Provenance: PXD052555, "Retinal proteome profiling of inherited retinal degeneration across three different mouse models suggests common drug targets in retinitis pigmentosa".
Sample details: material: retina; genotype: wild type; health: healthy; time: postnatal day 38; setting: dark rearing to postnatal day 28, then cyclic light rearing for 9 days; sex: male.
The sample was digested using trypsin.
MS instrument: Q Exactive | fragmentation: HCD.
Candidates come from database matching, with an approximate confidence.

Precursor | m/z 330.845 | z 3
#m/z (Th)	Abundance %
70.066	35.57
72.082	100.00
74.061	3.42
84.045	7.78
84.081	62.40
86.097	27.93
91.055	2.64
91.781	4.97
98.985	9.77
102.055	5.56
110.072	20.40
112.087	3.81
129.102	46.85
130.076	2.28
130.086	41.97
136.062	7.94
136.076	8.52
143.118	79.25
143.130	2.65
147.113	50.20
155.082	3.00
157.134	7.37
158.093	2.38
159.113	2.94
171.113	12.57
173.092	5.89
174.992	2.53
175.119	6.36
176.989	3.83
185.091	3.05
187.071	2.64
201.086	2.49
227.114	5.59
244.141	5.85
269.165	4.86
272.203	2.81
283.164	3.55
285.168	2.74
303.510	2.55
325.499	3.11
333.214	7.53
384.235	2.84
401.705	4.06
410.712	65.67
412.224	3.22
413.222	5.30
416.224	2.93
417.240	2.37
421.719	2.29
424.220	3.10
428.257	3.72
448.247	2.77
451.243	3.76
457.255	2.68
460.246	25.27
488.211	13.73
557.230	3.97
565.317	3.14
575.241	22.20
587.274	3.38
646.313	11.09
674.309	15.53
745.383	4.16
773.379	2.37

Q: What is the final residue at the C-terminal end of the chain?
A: K = lysine.

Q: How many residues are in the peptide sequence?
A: 9 residues.

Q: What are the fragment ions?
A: y1 +K = 147.113, y1^2 = 74.061, y3 +SV = 333.214, y7^2 = 410.712, y8^2 +V = 460.246, b2 +AV = 171.113, y1-H2O = 129.102, y1-NH3 = 130.086, y7-H2O^2 = 401.705, y8-H2O^2 = 451.243, a2 = 143.118, internal-SR = 244.141, internal-SRED = 488.211, immonium V = 72.082, immonium E-H2O = 84.045, immonium K-NH3 = 84.081, immonium E = 102.055, immonium R-NH3 = 112.087

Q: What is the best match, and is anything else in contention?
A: AVSREDSVK (0.98)

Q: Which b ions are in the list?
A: b2.

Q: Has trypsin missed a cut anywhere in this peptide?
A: 1 skipped, after R4.

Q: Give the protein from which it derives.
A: Heterogeneous nuclear ribonucleoprotein A3 (Hnrnpa3, Q8BG05), residues 110 to 118 (not unique: other genes encoding it, 1).